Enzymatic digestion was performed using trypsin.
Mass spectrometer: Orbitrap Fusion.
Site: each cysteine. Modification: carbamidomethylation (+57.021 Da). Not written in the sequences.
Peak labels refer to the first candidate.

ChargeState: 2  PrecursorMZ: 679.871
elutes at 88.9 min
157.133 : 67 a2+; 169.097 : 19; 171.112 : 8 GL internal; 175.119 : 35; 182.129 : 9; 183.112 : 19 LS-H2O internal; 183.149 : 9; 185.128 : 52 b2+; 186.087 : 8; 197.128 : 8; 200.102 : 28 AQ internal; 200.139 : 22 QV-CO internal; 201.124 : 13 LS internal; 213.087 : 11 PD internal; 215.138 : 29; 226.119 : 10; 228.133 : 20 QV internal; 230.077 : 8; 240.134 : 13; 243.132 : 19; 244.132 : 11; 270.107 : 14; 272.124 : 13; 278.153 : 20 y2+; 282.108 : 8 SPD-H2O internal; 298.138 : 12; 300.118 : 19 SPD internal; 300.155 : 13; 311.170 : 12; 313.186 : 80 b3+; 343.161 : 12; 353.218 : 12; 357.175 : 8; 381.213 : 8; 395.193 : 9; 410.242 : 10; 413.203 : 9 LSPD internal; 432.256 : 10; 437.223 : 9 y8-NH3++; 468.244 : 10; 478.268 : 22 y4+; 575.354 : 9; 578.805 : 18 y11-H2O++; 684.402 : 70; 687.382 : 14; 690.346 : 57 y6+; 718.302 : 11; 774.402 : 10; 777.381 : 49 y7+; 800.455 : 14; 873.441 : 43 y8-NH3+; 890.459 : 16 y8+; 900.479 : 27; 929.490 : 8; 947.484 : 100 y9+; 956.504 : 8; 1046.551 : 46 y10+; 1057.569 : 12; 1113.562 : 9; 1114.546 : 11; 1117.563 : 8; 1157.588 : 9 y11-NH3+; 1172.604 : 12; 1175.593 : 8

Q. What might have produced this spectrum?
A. LAQVGLSPDSIMK 0.99

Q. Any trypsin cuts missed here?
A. No missed sites.